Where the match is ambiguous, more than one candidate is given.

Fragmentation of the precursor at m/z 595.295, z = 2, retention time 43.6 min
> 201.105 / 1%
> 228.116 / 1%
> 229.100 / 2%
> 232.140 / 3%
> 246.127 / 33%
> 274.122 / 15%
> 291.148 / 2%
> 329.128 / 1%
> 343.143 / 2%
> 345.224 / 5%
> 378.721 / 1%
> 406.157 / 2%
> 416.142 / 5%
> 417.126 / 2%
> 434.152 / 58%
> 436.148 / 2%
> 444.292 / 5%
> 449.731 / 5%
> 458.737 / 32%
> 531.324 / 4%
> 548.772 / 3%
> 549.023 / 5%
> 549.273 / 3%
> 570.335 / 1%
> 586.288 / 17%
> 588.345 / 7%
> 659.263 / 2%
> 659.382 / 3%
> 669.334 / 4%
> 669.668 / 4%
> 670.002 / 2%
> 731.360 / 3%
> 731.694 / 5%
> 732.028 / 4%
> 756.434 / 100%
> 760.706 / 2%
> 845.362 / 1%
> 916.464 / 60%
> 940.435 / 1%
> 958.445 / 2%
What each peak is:
| m/z | ion |
|---|---|
| 232.140 | y2 |
| 246.127 | a2 |
| 274.122 | b2 |
| 329.128 | internal C(cam)PA |
| 345.224 | y3 |
| 378.721 | y8²⁺ |
| 406.157 | a3 |
| 416.142 | b3-H2O |
| 434.152 | b3 |
| 444.292 | y4 |
| 449.731 | y9-H2O²⁺ |
| 458.737 | y9²⁺ |
| 531.324 | y5 |
| 570.335 | y6-H2O |
| 586.288 | prec-H2O²⁺ |
| 588.345 | y6 |
| 659.263 | b6 |
| 659.382 | y7 |
| 756.434 | y8 |
| 845.362 | b8 |
| 916.464 | y9 |
| 940.435 | b9-H2O |
| 958.445 | b9 |
Leading candidate: C(cam)IC(cam)PAGSVLGR, probability 0.99
Calculated monoisotopic mass: 1188.5743 Da | Matched intensity: 88% | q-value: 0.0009 | Neutral mass: 1188.575 Da | Residues whose order the peaks leave open: C1-I2, G10-R11

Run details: Sampled organism(s): Mus musculus. Recorded for this sample: genotype: humanized sickle cell disease (Townes); material: urinary exosomes. Digestion enzyme: trypsin. Which instrument and fragmentation? LTQ Orbitrap and CID.